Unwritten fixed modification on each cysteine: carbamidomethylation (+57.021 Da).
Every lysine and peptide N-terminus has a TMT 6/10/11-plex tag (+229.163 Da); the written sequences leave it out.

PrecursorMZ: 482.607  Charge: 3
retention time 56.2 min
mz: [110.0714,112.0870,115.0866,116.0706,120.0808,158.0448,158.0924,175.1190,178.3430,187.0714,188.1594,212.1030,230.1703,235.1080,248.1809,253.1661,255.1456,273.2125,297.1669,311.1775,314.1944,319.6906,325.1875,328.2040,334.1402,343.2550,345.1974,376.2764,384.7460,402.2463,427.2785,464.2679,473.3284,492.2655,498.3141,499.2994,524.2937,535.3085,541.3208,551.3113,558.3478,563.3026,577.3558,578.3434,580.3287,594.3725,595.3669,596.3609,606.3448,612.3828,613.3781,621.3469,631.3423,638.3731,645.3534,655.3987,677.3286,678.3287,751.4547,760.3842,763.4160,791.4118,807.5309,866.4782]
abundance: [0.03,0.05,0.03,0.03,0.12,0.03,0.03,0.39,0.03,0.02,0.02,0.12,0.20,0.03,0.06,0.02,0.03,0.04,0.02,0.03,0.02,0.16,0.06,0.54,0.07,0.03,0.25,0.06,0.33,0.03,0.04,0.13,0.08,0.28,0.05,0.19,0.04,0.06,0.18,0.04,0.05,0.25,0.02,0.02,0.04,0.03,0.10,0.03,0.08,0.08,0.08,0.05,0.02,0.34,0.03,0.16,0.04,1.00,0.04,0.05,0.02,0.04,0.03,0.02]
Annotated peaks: 175.1190 y1 +R | 558.3478 y4 +NLR | 655.3987 y5 +P | 328.2040 y5++ | 384.7460 y6++ +I | 551.3113 y9++ +FAD | 345.1974 b1 +D | 492.2655 b2 +F | 563.3026 b3 +A | 678.3287 b4 +D | 791.4118 b5 +I | 158.0924 y1-NH3 | 314.1944 y2-NH3 | 427.2785 y3-NH3 | 541.3208 y4-NH3 | 638.3731 y5-NH3 | 319.6906 y5-NH3++ | 751.4547 y6-NH3 | 866.4782 y7-NH3 | 464.2679 a2 | 535.3085 a3 | 763.4160 a5 | 187.0714 internal AD | 212.1030 internal PN | 325.1875 internal IPN | 334.1402 internal FAD | 112.0870 imm(R-NH3) | 120.0808 imm(F) | 230.1703 cleaved tag
Possible identities:
1. DFADIPNLRR (99%)
PTMs: only the fixed ones; Formula: C61[13C]4H105N18[15N]O18; Monoisotopic mass: 1444.7990 Da; Intensity explained: 76%; Bond coverage: 7 of 9; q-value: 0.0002; Residues the ladder does not order: N7-R9

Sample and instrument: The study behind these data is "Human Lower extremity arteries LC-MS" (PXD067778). The sample material stems from Homo sapiens. Lower extremity artery tissue from amputations; proteins digested and TMT6-labelled, pooled, analysed by LC-MS/MS on a TripleTOF 5600 with a 95 min gradient, two repeat injections. The proteins underwent trypsin digestion. Spectra from TripleTOF 5600, fragmentation method HCD.